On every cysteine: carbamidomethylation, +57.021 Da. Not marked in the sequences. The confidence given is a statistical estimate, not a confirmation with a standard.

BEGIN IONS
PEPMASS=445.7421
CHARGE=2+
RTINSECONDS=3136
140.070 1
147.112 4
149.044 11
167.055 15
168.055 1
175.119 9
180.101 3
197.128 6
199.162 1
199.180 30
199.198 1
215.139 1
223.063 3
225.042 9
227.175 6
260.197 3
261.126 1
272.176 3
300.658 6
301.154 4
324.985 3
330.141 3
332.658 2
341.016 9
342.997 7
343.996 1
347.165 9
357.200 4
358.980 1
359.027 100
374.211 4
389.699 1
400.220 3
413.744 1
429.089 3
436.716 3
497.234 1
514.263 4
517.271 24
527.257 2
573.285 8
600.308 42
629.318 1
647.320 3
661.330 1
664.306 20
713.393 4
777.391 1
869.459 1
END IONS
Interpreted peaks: 175.119 [y1]; 347.165 [y3]; 517.271 [y5]; 664.306 [y6]; 332.658 [y6^2]; 777.391 [y7]; 227.175 [b2]; 374.211 [b3]; 330.141 [y3-NH3]; 600.308 [y6-CH4SO]; 300.658 [y6-CH4SO^2]; 713.393 [y7-CH4SO]; 199.180 [a2]; 413.744 [prec-CH4SO^2]
Sequence: LIM[+15.9949]AVGDR [confident]
Chemical formula: C37H67N11O12S; Theoretical neutral mass: 889.4691 Da; Mass error: +0.6 ppm; Precursor neutral mass: 889.470 Da; Order not fixed by the main ion series: A4-V5, G6-D7

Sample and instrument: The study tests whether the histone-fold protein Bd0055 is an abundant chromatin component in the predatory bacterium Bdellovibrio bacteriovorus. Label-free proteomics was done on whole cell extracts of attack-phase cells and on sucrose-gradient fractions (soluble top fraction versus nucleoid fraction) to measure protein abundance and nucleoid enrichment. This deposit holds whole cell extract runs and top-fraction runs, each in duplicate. The peptides come from proteins digested with trypsin. Fragmented using HCD.